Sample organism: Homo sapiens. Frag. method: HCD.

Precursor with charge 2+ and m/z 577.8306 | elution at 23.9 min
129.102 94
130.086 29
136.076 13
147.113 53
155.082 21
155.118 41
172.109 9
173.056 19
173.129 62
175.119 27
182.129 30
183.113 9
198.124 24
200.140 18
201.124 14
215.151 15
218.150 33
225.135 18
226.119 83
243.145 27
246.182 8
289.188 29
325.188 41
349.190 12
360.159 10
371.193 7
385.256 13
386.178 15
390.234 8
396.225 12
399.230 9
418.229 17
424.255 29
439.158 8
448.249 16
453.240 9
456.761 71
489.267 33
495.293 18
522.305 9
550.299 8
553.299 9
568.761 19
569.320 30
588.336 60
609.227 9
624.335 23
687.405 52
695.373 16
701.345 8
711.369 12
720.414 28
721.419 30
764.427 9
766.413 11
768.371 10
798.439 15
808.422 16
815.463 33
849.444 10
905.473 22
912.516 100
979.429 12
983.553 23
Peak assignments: 129.10 (y1-H2O), 130.09 (y1-NH3), 147.11 (y1), 172.11 (b1), 200.14 (y2-H2O), 201.12 (y2-NH3), 215.15 (a2), 218.15 (y2), 225.14 (b2-H2O), 226.12 (b2-NH3), 243.15 (b2), 289.19 (y3), 325.19 (b6-NH3^2), 371.19 (internal-VAEA), 396.23 (internal-APQV), 399.23 (y8-H2O^2), 418.23 (y4), 424.26 (internal-PQVV), 448.25 (y9-NH3^2), 456.76 (y9^2), 489.27 (y5), 495.29 (internal-PQVVA), 550.30 (b5-NH3), 569.32 (prec-NH3^2), 588.34 (y6), 624.34 (internal-PQVVAE), 687.41 (y7), 798.44 (y8-NH3), 815.46 (y8), 849.44 (b8-NH3), 912.52 (y9), 983.55 (y10)
Best match: (+43.01)-KAPQVVAEAAK
Reliability: 0.99
Elemental formula: C50H87N15O16; Error: +1.0 ppm; Explained intensity: 65%; Backbone bonds with an ion: 10 of 10; Order not fixed by the main ion series: none